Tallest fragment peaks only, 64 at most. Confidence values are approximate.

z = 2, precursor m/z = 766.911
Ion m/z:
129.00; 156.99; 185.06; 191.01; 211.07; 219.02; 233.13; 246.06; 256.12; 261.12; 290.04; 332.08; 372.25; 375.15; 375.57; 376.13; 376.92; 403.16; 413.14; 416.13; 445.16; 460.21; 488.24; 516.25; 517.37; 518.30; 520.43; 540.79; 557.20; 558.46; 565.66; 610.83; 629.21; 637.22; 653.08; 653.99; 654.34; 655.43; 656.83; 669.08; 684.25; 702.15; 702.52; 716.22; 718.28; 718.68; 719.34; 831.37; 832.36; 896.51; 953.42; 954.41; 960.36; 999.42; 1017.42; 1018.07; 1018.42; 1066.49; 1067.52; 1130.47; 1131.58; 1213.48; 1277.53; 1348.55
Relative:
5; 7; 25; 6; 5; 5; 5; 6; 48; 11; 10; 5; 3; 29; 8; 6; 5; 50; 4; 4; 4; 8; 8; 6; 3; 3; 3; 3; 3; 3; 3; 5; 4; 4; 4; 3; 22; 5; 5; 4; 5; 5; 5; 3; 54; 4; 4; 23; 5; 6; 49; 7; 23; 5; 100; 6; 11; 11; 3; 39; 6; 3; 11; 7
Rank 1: IAAFIGELPVM[+15.9949]EAR (99%)
PTMs: oxidation on M11; Elemental formula: C69H113N17O20S; Calculated monoisotopic mass: 1531.8069 Da; Share of listed intensity explained: 61%; Backbone bonds with an ion: 9 of 13; Neutral mass: 1531.807 Da; Order not fixed by the main ion series: I1-A2, P9-M11, A13-R14
What each peak is: 246.06: y2 | 375.15: y3 | 718.28: y6 | 831.37: y7 | 416.13: y7^2+ | 960.36: y8 | 1017.42: y9 | 1130.47: y10 | 1277.53: y11 | 1348.55: y12 | 185.06: b2 | 256.12: b3 | 403.16: b4 | 516.25: b5 | 999.42: y9-H2O | 684.25: b7-H2O | 488.24: a5 | 832.36: y7 M+1 | 1131.58: y10 M+1

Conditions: The origin of the sample is Cupriavidus necator H16. Experimental condition: strain: H16 (ATCC 17699); material: cell pellet; medium: defined minimal medium DSM 55 modified. The digesting enzyme was trypsin. The instrument was Orbitrap Fusion Lumos. Fragments were measured at unit resolution, so match them within 0.5 m/z.